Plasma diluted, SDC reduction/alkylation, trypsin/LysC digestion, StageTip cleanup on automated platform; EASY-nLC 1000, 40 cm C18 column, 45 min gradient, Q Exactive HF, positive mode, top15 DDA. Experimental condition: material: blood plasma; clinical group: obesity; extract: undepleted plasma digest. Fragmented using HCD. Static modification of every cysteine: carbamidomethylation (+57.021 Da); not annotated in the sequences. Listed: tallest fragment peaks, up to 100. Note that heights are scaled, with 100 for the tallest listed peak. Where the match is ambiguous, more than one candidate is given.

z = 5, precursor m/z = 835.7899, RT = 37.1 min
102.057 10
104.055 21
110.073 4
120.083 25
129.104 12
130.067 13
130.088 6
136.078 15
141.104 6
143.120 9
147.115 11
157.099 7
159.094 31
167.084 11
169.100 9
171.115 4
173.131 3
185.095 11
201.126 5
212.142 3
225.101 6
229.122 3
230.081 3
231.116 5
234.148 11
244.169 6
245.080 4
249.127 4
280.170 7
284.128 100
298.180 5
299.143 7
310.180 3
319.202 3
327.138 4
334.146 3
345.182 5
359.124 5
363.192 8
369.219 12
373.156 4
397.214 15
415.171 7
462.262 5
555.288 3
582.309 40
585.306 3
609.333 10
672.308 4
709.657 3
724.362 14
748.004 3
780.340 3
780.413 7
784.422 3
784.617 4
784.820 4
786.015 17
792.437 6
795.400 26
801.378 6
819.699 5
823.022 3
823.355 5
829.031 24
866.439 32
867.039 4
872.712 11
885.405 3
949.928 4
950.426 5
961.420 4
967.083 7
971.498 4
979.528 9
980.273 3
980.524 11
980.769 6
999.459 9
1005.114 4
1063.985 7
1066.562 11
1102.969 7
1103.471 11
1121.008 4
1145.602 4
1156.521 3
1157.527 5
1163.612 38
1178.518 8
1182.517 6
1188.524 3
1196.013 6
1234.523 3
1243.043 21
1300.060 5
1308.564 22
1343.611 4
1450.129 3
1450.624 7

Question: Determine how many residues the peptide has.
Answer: The peptide is 36 residues long.

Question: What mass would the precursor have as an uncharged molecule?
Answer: The expression (m/z − 1.00728) × 5 evaluates to 4173.913 Da.

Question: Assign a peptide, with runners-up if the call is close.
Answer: [Carbamyl]-CCEKPLLEKSHCIAEVENDEMPADLPSLAADFVESK
How sure: highly likely
Runners-up: none

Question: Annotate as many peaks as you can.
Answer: 102.057 E immonium; 104.055 M immonium; 110.073 H immonium; 120.083 F immonium; 129.104 y1-H2O; 130.088 y1-NH3; 141.104 PA-CO internal; 147.115 y1; 157.099 PS-CO internal; 167.084 PS-H2O internal; 169.100 PA internal; 173.131 SL-CO internal; 185.095 PS internal; 201.126 SL internal; 225.101 SH internal; 229.122 EV internal; 234.148 y2; 345.182 y3-H2O; 359.124 END internal; 363.192 y3; 462.262 y4; 582.309 y11²⁺; 609.333 y5; 709.657 b17³⁺; 724.362 y6; 780.413 y15²⁺; 786.015 b19³⁺; 795.400 y7; 829.031 b20³⁺; 866.439 y8; 872.712 b21³⁺; 885.405 b14²⁺; 949.928 b15²⁺; 950.426 b15²⁺+i; 967.083 b24³⁺; 979.528 y9; 999.459 b16²⁺; 1063.985 b17²⁺; 1066.562 y10; 1121.008 b18²⁺; 1145.602 y11-H2O; 1163.612 y11; 1178.518 b19²⁺; 1234.523 b20-NH3²⁺; 1243.043 b20²⁺; 1300.060 b21-NH3²⁺; 1308.564 b21²⁺; 1343.611 b35³⁺; 1450.129 b24²⁺; 1450.624 b24²⁺+i

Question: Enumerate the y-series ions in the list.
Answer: y1, y2, y3, y4, y5, y6, y7, y8, y9, y10, y11 and y15.